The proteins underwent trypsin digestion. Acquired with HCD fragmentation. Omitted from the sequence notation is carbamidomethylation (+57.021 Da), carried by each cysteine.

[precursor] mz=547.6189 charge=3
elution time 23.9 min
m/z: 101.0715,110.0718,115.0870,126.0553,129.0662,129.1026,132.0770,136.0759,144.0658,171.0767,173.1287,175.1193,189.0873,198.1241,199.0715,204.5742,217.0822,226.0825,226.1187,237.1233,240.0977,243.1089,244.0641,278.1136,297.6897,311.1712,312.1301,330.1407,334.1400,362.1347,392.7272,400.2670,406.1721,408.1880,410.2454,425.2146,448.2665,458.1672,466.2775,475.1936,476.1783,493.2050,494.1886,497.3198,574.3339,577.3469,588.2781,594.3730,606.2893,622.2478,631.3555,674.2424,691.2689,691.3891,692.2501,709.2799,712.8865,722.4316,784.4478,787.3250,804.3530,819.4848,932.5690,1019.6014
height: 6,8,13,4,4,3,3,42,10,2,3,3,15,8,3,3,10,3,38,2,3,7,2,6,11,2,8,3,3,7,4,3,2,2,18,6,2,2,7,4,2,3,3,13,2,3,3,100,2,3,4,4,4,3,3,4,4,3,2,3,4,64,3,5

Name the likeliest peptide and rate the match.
{"DTYNQSIPQPPPRK": 0.99}

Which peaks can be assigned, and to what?
400.2670 [y3] | 497.3198 [y4] | 594.3730 [y5] | 297.6897 [y5++] | 722.4316 [y6] | 819.4848 [y7] | 410.2454 [y7++] | 932.5690 [y8] | 1019.6014 [y9] | 574.3339 [y10++] | 631.3555 [y11++] | 712.8865 [y12++] | 217.0822 [b2] | 494.1886 [b4] | 622.2478 [b5] | 709.2799 [b6] | 129.1026 [y1-H2O] | 577.3469 [y5-NH3] | 199.0715 [b2-H2O] | 362.1347 [b3-H2O] | 476.1783 [b4-H2O] | 691.2689 [b6-H2O] | 692.2501 [b6-NH3] | 804.3530 [b7-H2O] | 189.0873 [a2] | 198.1241 [int PQ-CO] | 226.1187 [int PQ] | 243.1089 [int NQ] | 278.1136 [int YN] | 312.1301 [int NQS-H2O] | 330.1407 [int NQS] | 406.1721 [int YNQ] | 448.2665 [int PPPR] | 493.2050 [int YNQS] | 101.0715 [imm. Q] | 136.0759 [imm. Y]

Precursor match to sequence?
The theoretical value, m/z 547.6179, yields a relative error of +1.9 ppm.